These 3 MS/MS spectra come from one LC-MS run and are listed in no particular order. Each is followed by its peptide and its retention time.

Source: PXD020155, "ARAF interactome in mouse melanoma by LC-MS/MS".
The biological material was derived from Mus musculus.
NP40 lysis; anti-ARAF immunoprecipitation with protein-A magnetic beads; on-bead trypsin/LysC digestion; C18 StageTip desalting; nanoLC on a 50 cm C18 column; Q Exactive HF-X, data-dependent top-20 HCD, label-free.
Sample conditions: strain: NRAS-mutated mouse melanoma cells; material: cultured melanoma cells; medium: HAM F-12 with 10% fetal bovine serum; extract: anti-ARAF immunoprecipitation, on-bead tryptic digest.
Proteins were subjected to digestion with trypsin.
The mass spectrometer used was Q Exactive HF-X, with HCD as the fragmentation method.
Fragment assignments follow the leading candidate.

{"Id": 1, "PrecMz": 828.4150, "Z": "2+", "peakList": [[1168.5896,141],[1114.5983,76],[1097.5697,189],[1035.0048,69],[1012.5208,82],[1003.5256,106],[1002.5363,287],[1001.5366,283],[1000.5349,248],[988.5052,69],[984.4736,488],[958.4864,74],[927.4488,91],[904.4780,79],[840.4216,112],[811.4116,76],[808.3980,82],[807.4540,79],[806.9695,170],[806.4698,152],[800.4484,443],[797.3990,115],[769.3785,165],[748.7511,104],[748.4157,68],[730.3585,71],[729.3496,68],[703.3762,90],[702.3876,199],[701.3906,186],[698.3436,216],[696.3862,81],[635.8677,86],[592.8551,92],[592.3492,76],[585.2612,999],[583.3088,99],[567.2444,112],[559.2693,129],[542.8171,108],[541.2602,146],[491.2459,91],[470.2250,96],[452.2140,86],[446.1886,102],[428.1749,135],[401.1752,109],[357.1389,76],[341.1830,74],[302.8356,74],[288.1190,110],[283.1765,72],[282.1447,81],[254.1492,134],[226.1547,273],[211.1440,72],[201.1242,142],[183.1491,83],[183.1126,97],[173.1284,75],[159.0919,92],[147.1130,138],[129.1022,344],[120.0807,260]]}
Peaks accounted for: 401.1752: y(4); 585.2612: y(6); 698.3436: y(7); 769.3785: y(8); 840.4216: y(9); 927.4488: y(10); 984.4736: y(11); 1097.5697: y(12); 1168.5896: y(13); 201.1242: b(2); 559.2693: b(6); 958.4864: b(11); 567.2444: y(6)-H2O; 183.1126: b(2)-H2O; 254.1492: b(3)-H2O; 341.1830: b(4)-H2O; 470.2250: b(5)-H2O; 541.2602: b(6)-H2O; 173.1284: a(2); 288.1190: int ASE
Likeliest peptide: LSASEALGSAALPSHSSA
Confidence: 99%
RT (min): 56.8

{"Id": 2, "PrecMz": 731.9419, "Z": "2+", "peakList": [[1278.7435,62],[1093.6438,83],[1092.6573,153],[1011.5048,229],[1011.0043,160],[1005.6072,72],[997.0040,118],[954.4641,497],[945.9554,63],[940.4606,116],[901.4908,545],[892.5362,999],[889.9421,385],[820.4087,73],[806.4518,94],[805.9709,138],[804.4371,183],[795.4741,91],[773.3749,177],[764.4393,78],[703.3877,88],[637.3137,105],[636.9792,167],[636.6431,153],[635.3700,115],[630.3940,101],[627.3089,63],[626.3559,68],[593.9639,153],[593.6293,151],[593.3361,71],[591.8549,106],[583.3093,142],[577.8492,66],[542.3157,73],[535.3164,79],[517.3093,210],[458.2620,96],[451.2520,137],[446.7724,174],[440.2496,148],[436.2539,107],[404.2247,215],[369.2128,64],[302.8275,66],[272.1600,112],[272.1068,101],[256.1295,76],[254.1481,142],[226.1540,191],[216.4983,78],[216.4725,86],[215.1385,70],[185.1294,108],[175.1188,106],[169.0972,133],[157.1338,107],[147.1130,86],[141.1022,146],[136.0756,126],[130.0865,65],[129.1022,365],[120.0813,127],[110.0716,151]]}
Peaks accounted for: 147.1130: y(1); 795.4741: y(7); 892.5362: y(8); 446.7724: y(8)^2; 1005.6072: y(9); 1092.6573: y(10); 1278.7435: y(12); 185.1294: b(2); 272.1600: b(3); 458.2620: b(5); 129.1022: y(1)-H2O; 130.0865: y(1)-NH3; 254.1481: b(3)-H2O; 440.2496: b(5)-H2O; 157.1338: a(2)
Likeliest peptide: AISVSLPPLRQPGK
Confidence: 99%
RT (min): 56.9

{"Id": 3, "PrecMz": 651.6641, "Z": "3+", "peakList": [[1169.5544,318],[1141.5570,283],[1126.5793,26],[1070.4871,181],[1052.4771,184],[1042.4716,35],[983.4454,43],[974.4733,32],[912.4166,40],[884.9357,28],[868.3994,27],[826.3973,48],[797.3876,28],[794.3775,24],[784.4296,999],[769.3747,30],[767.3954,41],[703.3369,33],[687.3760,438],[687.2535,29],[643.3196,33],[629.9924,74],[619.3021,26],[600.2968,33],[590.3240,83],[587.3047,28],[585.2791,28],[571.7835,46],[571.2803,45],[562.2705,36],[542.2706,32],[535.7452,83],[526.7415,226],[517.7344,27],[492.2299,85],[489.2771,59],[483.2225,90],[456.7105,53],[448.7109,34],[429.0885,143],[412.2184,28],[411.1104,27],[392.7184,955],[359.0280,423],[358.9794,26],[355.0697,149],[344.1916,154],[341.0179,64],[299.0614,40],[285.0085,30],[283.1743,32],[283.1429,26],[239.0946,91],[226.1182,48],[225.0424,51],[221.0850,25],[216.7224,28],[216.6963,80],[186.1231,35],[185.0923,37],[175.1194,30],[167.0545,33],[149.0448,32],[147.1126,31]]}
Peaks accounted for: 175.1194: y(1); 489.2771: y(5); 590.3240: y(6); 687.3760: y(7); 344.1916: y(7)^2; 784.4296: y(8); 392.7184: y(8)^2; 185.0923: b(2); 542.2706: b(5); 912.4166: b(9); 456.7105: b(9)^2; 983.4454: b(10); 492.2299: b(10)^2; 1070.4871: b(11); 535.7452: b(11)^2; 1169.5544: b(12); 585.2791: b(12)^2; 767.3954: y(8)-NH3; 483.2225: b(10)-H2O^2; 1052.4771: b(11)-H2O; 526.7415: b(11)-H2O^2; 1141.5570: a(12)
Likeliest peptide: SPSNRPSGEASVPPTSAVGR
Confidence: 99%
RT (min): 32.0